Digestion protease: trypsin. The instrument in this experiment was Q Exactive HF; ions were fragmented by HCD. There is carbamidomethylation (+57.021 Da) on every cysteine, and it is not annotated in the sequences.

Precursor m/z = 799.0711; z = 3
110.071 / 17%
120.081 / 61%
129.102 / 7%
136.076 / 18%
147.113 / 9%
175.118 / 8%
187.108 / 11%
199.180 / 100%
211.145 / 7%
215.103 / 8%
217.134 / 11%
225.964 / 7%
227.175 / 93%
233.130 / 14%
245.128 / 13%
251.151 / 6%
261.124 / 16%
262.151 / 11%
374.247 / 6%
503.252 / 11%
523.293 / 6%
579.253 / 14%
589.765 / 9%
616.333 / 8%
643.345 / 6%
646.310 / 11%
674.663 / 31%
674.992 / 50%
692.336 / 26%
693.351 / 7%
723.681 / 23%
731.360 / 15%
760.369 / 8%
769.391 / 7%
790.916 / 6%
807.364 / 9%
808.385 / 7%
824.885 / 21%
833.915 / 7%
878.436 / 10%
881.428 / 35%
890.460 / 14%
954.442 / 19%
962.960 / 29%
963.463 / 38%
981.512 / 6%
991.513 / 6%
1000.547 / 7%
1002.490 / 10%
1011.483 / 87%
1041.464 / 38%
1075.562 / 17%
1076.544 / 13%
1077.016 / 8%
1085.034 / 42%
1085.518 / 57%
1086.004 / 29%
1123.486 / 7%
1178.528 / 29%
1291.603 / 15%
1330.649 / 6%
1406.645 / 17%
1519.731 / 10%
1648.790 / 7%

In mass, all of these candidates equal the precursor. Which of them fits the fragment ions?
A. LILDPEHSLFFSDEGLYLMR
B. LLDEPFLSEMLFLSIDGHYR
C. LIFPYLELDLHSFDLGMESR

Option: C; peptide: LIFPYLELDLHSFDLGMESR. Matched b and y fragment ions: 3 for A, 4 for B and 22 for C.

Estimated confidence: 99%
Interpreted peaks: 110.07 imm(H); 120.08 imm(F); 136.08 imm(Y); 175.12 y1; 199.18 a2; 227.18 b2; 233.13 int. PY-CO; 245.13 y2-NH3; 251.15 int. LH; 261.12 int. PY; 262.15 y2; 374.25 b3; 503.25 int. PYLE; 579.25 y5; 589.77 y10^2+; 616.33 int. PYLEL; 646.31 y11^2+; 674.66 y17^3+; 674.99 y17^3+ 13C; 692.34 y6; 723.68 y18^3+; 731.36 int. PYLELD; 760.37 y13^2+; 807.36 y7; 824.89 y14^2+; 881.43 y15^2+; 954.44 y8; 962.96 y16^2+; 963.46 y16^2+ 13C; 1002.49 y17-H2O^2+; 1011.48 y17^2+; 1041.46 y9; 1085.03 y18^2+; 1178.53 y10; 1291.60 y11; 1406.65 y12; 1519.73 y13; 1648.79 y14